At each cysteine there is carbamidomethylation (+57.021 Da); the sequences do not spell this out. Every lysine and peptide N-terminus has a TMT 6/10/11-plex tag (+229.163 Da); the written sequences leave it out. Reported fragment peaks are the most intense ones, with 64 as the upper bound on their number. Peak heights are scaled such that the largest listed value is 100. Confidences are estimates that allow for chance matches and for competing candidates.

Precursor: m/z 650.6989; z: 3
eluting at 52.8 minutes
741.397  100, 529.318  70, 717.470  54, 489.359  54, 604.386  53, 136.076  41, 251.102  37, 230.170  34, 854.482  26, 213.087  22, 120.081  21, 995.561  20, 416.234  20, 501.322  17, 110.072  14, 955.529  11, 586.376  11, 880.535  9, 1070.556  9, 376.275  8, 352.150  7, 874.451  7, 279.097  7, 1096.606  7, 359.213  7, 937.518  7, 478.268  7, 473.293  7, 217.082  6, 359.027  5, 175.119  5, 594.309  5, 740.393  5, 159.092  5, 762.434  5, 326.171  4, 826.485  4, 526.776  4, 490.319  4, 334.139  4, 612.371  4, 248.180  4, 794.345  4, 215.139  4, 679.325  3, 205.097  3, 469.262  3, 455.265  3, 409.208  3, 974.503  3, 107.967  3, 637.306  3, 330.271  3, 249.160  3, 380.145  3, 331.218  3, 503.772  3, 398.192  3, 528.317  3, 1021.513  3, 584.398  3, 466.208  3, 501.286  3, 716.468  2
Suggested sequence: EGLPDLTN[+0.9840]YLDKL (firm)
Modifications: deamidation on N8; Molecular formula: C83[13C]8H146N16[15N]2O28; Precursor mass error: -0.7 ppm; Intensity explained: 79%; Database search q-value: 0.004; From protein: Elongation factor 2 (EF2, I0CF14); Residues: 834-846; Precursor neutral mass: 1949.075 Da; Residues whose order the peaks leave open: P4-D5, K12-L13
What each peak is: 136.076: Imm-Y, 213.087: internal PD, 215.139: internal LT, 217.082: internal TN[+0.9840], 230.170: cleaved tag, 251.102: internal N[+0.9840]Y-CO, 279.097: internal N[+0.9840]Y, 326.171: internal LPD, 331.218: a1, 359.213: b1, 380.145: internal TN[+0.9840]Y, 416.234: b2, 473.293: internal DK, 489.359: y2, 501.322: a3, 529.318: b3, 586.376: y3-H2O, 604.386: y3, 717.470: y4, 741.397: b5, 826.485: a6, 854.482: b6, 880.535: y5, 937.518: b7-H2O, 955.529: b7, 995.561: y6, 1070.556: b8, 1096.606: y7

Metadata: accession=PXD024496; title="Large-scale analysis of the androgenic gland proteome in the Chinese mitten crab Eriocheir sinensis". Organism(s): Eriocheir sinensis. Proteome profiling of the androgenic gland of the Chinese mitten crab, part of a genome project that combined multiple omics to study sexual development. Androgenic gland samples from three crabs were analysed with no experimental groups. The sample: material: androgenic gland. The protease used was trypsin. The measurements used Q Exactive HF as the mass spectrometer and HCD for fragmentation.